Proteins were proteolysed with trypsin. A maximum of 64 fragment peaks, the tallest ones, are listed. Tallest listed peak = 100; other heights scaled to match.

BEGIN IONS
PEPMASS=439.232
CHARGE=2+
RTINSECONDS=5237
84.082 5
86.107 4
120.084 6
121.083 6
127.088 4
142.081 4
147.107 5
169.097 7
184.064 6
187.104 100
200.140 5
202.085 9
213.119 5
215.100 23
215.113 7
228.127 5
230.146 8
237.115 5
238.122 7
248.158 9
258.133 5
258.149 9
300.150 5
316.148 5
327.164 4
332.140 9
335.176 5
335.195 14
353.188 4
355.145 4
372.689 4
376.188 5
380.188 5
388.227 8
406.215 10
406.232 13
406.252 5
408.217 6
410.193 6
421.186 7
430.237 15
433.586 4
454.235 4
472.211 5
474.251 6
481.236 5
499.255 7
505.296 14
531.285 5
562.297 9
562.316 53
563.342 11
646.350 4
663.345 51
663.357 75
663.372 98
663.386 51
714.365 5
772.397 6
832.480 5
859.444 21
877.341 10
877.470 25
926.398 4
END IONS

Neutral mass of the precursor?
876.449 Da, from (m/z − 1.00728) × 2.

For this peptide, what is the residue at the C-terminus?
Lysine, symbol K.

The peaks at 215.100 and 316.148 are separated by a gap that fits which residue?
A gap of 101.048 fits threonine (T), residue mass 101.048.

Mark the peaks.
  248.16 y2 +TK
  335.20 y3 +S
  406.23 y4 +A
  505.30 y5 +V
  562.32 y6 +G
  663.37 y7 +T
  215.10 b2 +DV
  316.15 b3 +T
  230.15 y2-H2O
  388.23 y4-H2O
  646.35 y7-NH3
  454.24 b5-H2O
  187.10 a2
  430.24 precursor-H2O^2+
  84.08 imm(K-NH3)

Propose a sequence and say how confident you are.
DVTGVASTK (near certain)

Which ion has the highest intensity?
Identity of m/z 187.104: a2 - the first 2 residues (DV), charge 1+, minus CO.

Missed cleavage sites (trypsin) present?
None present.

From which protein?
Cell division protein FtsA (ftsA, O25629, Helicobacter pylori), residues 111 to 119.

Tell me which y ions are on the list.
y2, y3, y4, y5, y6 and y7.